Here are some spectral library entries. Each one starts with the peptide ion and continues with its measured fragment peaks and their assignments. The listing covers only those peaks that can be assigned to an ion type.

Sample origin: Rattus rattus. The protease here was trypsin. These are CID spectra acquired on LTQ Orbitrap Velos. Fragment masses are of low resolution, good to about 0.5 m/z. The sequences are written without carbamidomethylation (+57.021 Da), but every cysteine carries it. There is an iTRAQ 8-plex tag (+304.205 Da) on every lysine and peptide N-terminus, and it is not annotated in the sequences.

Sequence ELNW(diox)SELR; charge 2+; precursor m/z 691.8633
271.20=437 <y2-17>
288.29=4102 <y2>
406.42=441 <a1>
434.33=4956 <b1>
435.33=481 <b1 isotope>
504.29=610 <y4>
519.43=414 <a2>
547.32=1102 <b2>
548.30=302 <b2 isotope>
661.43=1976 <b3>
662.43=543 <b3 isotope>
705.42=2585 <y5-17>
706.39=928 <y5-17 isotope>
722.41=719 <y5>
723.47=306 <y5 isotope>
819.48=659 <y6-17>
836.48=2664 <y6>
837.51=948 <y6 isotope>
879.53=984 <b4>
949.56=5664 <y7>
950.54=2773 <y7 isotope>
966.50=469 <b5>
1067.66=413 <a6>
1077.59=840 <b6-18>
1078.55=10000 <b6-17>
1079.54=4731 <b6-17 isotope>
1095.56=4907 <b6>
1096.54=2277 <b6 isotope>
1208.63=734 <b7>
1209.65=543 <b7 isotope>
ID confidence: very likely, 90%